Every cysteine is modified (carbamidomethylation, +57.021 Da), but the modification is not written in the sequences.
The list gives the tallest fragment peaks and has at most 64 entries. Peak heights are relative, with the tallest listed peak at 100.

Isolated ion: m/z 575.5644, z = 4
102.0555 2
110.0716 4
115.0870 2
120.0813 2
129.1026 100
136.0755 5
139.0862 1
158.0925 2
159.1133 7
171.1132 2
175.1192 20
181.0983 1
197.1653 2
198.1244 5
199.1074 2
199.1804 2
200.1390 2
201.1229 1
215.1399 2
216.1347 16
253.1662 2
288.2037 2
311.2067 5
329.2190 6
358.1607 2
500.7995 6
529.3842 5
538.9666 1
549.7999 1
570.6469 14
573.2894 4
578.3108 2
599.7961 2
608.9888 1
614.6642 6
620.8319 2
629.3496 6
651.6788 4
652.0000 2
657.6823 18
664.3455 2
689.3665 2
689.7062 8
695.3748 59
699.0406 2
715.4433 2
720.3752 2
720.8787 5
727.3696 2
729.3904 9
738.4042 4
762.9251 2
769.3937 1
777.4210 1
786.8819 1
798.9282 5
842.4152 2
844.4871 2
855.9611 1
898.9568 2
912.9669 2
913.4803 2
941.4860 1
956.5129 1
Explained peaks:
y_1	175.1192
y_2	288.2037
y_4	529.3842
y_6	715.4433
y_7	844.4871
y_8++	500.7995
y_10++	629.3496
y_12++	729.3904
y_15+++	614.6642
y_16+++	657.6823
y_17+++	695.3748
b_2	216.1347
b_3	329.2190
b_5	573.2894
y_1-NH3	158.0925
y_10-NH3++	620.8319
y_12-NH3++	720.8787
y_13-NH3++	798.9282
b_2-H2O	198.1244
b_2-NH3	199.1074
b_3-H2O	311.2067
int(IED)	358.1607
imm(E)	102.0555
Rank 1: SKIEDIRAEQEREGEKLIR
Chance of being right: 99%
Mods: none | Mass error: -0.3 ppm | Explained intensity: 48% | From protein: Interferon-induced GTP-binding protein Mx1 (MX1, P20591) | Neutral mass: 2298.228 Da | Stretches of unproven order: S1-K2, I6-R7, A8-E9, Q10-E11, G14-E15, K16-L17

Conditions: Source species: Homo sapiens. Conditions of this sample: material: peripheral blood mononuclear cells; treatment: inflammatory stimulation; extract: cytoplasmic protein fraction; method: Q Exactive, shotgun LC-MS/MS. Proteins were subjected to digestion with trypsin. MS2 fragmentation method: HCD.